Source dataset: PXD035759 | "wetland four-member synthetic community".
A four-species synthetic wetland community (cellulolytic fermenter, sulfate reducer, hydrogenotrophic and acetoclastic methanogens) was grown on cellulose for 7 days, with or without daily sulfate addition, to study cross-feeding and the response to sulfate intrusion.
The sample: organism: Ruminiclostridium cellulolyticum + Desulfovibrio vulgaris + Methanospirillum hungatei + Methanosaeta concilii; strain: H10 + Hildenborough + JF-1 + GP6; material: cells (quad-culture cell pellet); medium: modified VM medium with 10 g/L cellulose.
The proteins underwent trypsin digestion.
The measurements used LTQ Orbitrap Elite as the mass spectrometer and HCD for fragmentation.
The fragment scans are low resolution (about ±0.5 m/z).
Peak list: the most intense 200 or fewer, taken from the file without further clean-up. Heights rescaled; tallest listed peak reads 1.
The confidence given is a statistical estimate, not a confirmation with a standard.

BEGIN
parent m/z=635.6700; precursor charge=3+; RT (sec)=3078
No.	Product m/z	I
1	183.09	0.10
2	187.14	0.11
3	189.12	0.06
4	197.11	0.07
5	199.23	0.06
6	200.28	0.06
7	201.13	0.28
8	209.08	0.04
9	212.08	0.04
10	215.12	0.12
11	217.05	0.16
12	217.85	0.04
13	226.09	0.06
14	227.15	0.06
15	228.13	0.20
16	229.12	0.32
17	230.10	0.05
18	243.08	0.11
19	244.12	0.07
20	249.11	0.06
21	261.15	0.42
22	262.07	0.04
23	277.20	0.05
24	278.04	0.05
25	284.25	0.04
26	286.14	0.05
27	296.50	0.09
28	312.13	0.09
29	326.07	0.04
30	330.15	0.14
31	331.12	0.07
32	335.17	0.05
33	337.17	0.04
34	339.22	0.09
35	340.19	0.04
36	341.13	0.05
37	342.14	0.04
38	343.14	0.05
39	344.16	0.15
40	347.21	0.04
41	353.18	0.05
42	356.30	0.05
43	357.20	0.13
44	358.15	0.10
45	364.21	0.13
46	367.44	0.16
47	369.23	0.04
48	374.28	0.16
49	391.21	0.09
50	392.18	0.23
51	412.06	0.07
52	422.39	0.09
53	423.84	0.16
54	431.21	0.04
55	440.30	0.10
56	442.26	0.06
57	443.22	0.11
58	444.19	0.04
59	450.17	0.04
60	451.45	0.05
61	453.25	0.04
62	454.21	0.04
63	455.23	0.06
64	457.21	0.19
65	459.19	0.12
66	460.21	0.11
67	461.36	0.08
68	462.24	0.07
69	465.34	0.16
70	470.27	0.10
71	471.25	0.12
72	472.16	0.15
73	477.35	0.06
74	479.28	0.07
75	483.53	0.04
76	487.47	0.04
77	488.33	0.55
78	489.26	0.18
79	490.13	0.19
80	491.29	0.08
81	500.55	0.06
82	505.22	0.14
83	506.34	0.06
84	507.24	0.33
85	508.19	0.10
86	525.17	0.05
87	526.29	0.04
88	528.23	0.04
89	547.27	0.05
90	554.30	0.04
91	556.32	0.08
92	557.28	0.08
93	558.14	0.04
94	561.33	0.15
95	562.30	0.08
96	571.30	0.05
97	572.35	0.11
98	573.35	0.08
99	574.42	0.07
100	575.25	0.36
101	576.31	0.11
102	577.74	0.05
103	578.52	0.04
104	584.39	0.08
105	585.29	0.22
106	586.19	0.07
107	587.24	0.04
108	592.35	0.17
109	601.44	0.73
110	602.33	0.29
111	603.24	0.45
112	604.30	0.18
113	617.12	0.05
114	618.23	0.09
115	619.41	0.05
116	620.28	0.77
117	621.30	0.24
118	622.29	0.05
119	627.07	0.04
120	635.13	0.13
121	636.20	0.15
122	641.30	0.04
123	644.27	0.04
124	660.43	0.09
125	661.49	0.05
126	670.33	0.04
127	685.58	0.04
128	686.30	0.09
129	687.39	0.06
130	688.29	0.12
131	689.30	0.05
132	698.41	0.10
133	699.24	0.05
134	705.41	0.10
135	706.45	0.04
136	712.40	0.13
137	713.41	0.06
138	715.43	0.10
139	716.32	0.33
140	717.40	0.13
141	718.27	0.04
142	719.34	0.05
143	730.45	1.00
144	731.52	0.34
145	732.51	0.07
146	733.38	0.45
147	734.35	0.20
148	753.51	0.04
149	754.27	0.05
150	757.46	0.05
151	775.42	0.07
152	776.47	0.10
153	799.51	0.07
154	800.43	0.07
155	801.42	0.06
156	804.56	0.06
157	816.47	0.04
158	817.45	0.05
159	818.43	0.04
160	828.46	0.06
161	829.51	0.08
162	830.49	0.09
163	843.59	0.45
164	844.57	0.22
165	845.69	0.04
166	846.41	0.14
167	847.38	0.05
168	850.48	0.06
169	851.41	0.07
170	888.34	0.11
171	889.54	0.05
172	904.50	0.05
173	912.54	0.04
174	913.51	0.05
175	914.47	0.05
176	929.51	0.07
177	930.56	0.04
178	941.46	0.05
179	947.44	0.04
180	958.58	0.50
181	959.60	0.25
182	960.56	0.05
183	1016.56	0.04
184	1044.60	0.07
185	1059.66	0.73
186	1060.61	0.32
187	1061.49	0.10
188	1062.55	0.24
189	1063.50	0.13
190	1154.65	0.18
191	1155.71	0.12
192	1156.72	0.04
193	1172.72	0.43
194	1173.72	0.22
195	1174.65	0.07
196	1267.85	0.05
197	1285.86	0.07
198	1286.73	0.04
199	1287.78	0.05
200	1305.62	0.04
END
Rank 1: IDGGNYILTDIEININK
Conf.: confident, 99%
Close rivals: none
Mods: none
Monoisotopic mass: 1903.9891 Da
Explained intensity: 49%
Protein: SLH domain-containing protein (Ccel_3398, B8I1Q1)
Residues: 362-378
Species: Ruminiclostridium cellulolyticum
Residues the ladder does not order: I1-D2, N16-K17
Annotation:
  201.13 a2
  229.12 b2
  261.15 y2
  286.14 b3
  343.14 b4
  357.20 y3-NH3
  374.28 y3
  422.39 y7 2+
  423.84 b8 2+
  457.21 b5
  470.27 y4-H2O
  488.33 y4
  489.26 y4 iso1
  592.35 a6
  601.44 y5
  603.24 b6-NH3
  604.30 b6-NH3 iso1
  620.28 b6
  621.30 b6 iso1
  705.41 a7
  712.40 y6-H2O
  715.43 b7-H2O
  716.32 b7-NH3
  717.40 b7-NH3 iso1
  730.45 y6
  731.52 y6 iso1
  733.38 b7
  734.35 b7 iso1
  843.59 y7
  844.57 y7 iso1
  846.41 b8
  847.38 b8 iso1
  947.44 b9
  958.58 y8
  959.60 y8 iso1
  1059.66 y9
  1060.61 y9 iso1
  1062.55 b10
  1063.50 b10 iso1
  1172.72 y10
  1173.72 y10 iso1
  1285.86 y11
  1286.73 y11 iso1